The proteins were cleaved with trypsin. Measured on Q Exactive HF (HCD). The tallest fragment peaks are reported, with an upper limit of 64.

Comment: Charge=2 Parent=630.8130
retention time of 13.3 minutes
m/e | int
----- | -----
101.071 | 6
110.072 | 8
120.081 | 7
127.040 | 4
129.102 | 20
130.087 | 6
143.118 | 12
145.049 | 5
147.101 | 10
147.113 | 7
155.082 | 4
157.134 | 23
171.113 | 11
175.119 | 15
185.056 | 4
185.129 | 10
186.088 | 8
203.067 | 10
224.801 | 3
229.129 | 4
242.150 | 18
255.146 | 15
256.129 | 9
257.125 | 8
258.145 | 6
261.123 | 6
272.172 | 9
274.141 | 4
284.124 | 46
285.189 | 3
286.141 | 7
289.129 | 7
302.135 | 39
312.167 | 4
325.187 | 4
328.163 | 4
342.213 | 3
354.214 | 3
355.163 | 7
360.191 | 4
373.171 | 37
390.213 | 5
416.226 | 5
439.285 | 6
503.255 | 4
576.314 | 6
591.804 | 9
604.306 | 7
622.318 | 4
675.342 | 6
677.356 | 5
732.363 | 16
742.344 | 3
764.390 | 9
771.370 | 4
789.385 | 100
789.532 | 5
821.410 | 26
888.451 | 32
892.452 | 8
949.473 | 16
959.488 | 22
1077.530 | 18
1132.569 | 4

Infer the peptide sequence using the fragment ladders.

With a charge of 2+, the precursor at m/z 630.8130 amounts to 1259.611 Da as a neutral molecule.

The y ladder begins at 19.018 (water plus a proton) and is read from the C-terminus:
y1 175.119: +156.101 = R
y2 272.172: +97.053 = P
y4 416.226: +144.054 = a gap that fits G + S (order open)
y5 503.255: +87.029 = S
y6 604.306: +101.051 = T
y7 675.342: +71.036 = A
y8 732.363: +57.021 = G
y9 789.385: +57.022 = G
y10 888.451: +99.066 = V
y11 959.488: +71.037 = A
MH+ minus the last y ion: 301.13 = a gap, not read here

We read the b series from the N-terminus, starting from a proton (1.007):
b2 203.067: +202.060 = a gap that fits A + M, or D + S (order open)
b3 302.135: +99.068 = V
b4 373.171: +71.036 = A

The steps fix [202.060 Da]VAVGGATS[144.054 Da]PR, where a mass stands for residues that they leave open.

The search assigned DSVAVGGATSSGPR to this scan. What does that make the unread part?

Gap 202.060 -> DS (202.059)
Gap 144.054 -> SG (144.053)
The whole peptide comes to 1259.611 Da, against 1259.611 measured.

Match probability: 0.99
Fragment ions: y9 789.385, b3-18 284.124, b3 302.135, b4 373.171, y10 888.451, y11 959.488, y8 732.363, y1 175.119, y2-17 255.146, internal-VA-28 143.118, internal-VA 171.113, b2 203.067, y2 272.172, internal-GGA 186.088, y6 604.306, b4-18 355.163, y7 675.342, internal-SVA 258.145, y4 416.226, a3 274.141, y5 503.255, y9-18 771.370, internal-GP 155.082, b2-18 185.056, y3-17 312.167
Probably mixed in: AIGAGAGSTSVGASR (2+), giving b2 185.129, b3 242.150, y4 390.213, y6 576.314, y7 677.356, y8 764.390, y9 821.410, y10 892.452, y11 949.473, y13 1077.530